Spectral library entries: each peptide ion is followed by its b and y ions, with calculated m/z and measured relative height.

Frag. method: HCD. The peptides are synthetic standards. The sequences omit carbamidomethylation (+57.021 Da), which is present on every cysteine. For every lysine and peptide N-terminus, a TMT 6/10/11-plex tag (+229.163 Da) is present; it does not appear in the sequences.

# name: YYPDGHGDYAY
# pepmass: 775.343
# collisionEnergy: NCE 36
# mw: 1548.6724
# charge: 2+
mz	intensity	ion
182.081	2	y1
253.118	2	y2
393.234	21	b1
481.732	16	b6²⁺
510.243	16	b7²⁺
556.297	37	b2
567.756	100	b8²⁺
649.288	6	b9²⁺
653.350	1	b3
684.807	3	b10²⁺
725.289	2	y6
768.377	46	b4
825.398	71	b5
962.457	3	b6
994.390	1	y9
1134.505	2	b8

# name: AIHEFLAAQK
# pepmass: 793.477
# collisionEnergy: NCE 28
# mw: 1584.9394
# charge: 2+
mz	intensity	ion
301.207	67	b1
376.276	47	y1
414.291	100	b2
504.334	35	y2
551.350	46	b3
575.371	56	y3
586.835	20	y8²⁺
643.377	12	y9²⁺
646.409	60	y4
680.393	62	b4
759.493	43	y5
827.461	35	b5
906.561	66	y6
940.545	38	b6
1011.582	35	b7
1035.604	44	y7
1082.620	16	b8
1172.662	66	y8
1210.678	14	b9
1285.747	22	y9

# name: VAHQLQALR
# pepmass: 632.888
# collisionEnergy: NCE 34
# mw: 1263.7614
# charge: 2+
mz	intensity	ion
175.119	90	y1
288.203	9	y2
329.239	100	b1
333.200	52	b4²⁺
359.240	13	y3
389.742	30	b5²⁺
400.276	64	b2
433.254	6	y7²⁺
453.772	81	b6²⁺
468.772	9	y8²⁺
487.299	12	y4
489.290	85	b7²⁺
537.335	44	b3
545.832	14	b8²⁺
600.383	24	y5
665.393	31	b4
728.441	30	y6
778.477	21	b5
865.500	50	y7
906.536	19	b6
936.537	100	y8
977.573	23	b7
1090.657	20	b8

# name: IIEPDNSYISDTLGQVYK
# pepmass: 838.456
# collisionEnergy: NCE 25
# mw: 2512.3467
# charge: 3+
mz	intensity	ion
343.254	6	b1
376.276	41	y1
456.338	6	b2
539.339	100	y2
585.381	17	b3
638.407	33	y3
766.466	20	y4
797.461	5	b5
823.488	97	y5
911.504	6	b6
936.572	10	y6
998.536	15	b7
1037.619	6	y7
1161.599	31	b8
1239.678	17	y9
1274.683	30	b9
1361.715	5	b10